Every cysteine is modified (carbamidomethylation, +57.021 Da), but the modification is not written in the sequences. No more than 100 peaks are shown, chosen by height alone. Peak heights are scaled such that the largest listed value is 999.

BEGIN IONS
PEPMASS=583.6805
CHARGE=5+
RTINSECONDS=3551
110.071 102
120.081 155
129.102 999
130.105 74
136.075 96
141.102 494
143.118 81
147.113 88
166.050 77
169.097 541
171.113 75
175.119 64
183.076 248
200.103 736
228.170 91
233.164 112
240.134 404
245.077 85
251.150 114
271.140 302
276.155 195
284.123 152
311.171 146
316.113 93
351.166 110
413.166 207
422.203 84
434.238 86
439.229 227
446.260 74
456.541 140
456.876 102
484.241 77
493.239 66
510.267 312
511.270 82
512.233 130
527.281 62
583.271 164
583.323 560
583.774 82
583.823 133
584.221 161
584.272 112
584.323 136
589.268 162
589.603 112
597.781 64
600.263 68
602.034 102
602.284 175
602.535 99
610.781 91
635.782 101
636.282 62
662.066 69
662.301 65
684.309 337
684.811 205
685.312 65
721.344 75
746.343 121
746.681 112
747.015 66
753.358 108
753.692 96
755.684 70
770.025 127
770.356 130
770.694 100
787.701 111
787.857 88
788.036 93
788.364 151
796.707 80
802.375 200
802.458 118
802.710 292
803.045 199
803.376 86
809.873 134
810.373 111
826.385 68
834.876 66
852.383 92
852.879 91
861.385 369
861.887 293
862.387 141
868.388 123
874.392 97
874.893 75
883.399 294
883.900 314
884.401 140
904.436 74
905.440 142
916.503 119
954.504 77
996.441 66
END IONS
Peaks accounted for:
- 276.155: y2
- 446.260: y4
- 600.263: y11 2+
- 635.782: y12 2+
- 684.309: y13 2+
- 834.876: y16 2+
- 883.399: y17 2+
- 746.343: y21 3+
- 770.025: y22 3+
- 802.375: y23 3+
- 200.103: b2
- 271.140: b3
- 439.229: b5
- 510.267: b6
- 874.392: y17-H2O 2+
- 183.076: b2-NH3
- 351.166: b4-NH3
- 422.203: b5-NH3
- 493.239: b6-NH3
- 240.134: int(APA)
- 284.123: int(PAD)
- 311.171: int(APAA)
- 316.113: int(ADE)
- 413.166: int(PADE)
- 512.233: int(PADEV)
- 511.270: b6 13C
- 636.282: y12 2+ 13C
- 684.811: y13 2+ 13C
- 685.312: y13 2+ 13C2
- 746.681: y21 3+ 13C
- 747.015: y21 3+ 13C2
- 770.356: y22 3+ 13C
- 770.694: y22 3+ 13C2
- 802.710: y23 3+ 13C
- 803.045: y23 3+ 13C2
- 803.376: y23 3+ 13C3
- 874.893: y17-H2O 2+ 13C
- 883.900: y17 2+ 13C
- 884.401: y17 2+ 13C2
Assignment: AQAPAAPADEVKPAETPAANSDQTVAVKE, carrying a calcium ion in place of two protons (+37.947 Da) at an undetermined site
How sure: fairly high, 90%
Observed mass: 2913.366 Da

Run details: Taxon: Bos taurus. Sample details: material: rod outer segment membranes. enzyme=trypsin. The peptide ions were fragmented by HCD; the mass spectrometer was Orbitrap Exploris 480.